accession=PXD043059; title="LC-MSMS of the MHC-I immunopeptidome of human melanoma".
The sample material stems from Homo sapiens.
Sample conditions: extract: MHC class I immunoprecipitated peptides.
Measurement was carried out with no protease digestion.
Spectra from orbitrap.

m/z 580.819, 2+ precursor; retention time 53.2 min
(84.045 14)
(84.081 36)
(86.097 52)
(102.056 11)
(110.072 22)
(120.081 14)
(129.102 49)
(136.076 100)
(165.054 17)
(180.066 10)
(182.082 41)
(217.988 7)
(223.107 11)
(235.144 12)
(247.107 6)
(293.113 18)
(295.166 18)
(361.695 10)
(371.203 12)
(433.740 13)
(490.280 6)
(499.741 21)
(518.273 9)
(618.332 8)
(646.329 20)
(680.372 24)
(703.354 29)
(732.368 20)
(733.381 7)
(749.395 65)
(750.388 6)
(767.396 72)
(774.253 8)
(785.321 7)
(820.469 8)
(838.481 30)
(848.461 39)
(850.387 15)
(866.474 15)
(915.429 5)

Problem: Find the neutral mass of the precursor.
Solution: Subtract 1.00728 from the m/z and multiply the result by 2: 1159.623 Da.

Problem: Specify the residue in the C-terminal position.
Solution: Tyrosine (Y)

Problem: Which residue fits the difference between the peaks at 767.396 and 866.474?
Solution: Here the gap is 99.078, a match for valine (V) with its residue mass of 99.068.

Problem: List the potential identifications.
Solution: KTEIAHSVLY
Confidence: 99%
Could also be: none close

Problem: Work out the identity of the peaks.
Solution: 136.076 immonium Y; 767.396 b7; 749.395 b7-H2O; 86.097 immonium L/I; 182.082 y1; 848.461 b8-H2O; 84.081 immonium K-NH3; 838.481 a8; 680.372 b6; 110.072 immonium H; 295.166 y2; 866.474 b8; 84.045 immonium E-H2O; 433.740 b8(2+); 102.056 immonium E; 618.332 y5; 490.280 b9(2+); 750.388 b7-NH3

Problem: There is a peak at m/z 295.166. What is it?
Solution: m/z 295.166 represents y2, namely the last 2 residues (LY), charge 1+.

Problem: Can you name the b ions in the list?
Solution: b6, b7, b8 and b9.

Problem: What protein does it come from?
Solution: Peroxisomal 2,4-dienoyl-CoA reductase [(3E)-enoyl-CoA-producing] (DECR2, Q9NUI1), residues 242 to 251.